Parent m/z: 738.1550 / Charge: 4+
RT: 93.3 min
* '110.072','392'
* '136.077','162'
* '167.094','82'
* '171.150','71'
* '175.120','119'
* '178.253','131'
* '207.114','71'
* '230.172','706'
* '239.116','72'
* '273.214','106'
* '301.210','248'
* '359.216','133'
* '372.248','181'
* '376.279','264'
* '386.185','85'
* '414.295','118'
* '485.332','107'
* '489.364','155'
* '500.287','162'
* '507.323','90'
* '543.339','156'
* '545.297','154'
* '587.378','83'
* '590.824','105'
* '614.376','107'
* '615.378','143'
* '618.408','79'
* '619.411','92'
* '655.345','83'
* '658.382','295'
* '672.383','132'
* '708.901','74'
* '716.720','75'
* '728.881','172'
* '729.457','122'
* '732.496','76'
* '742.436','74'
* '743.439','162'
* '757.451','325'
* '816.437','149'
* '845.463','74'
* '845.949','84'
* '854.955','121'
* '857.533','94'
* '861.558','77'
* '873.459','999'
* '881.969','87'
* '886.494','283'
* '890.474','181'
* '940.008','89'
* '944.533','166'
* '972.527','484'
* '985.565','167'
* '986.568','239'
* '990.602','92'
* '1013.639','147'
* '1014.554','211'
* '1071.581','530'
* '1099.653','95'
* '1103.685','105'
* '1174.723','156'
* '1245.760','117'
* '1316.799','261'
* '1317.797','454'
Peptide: no peptide assigned

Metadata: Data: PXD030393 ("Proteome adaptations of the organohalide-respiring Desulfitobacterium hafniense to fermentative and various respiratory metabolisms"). The biological source of the sample is Desulfitobacterium hafniense DCB-2. Experimental condition: strain: DCB-2; material: cells; extract: OFF-Gel peptide fraction; fraction: 02. enzyme=trypsin. MS instrument: Orbitrap Fusion Lumos | fragmentation: HCD.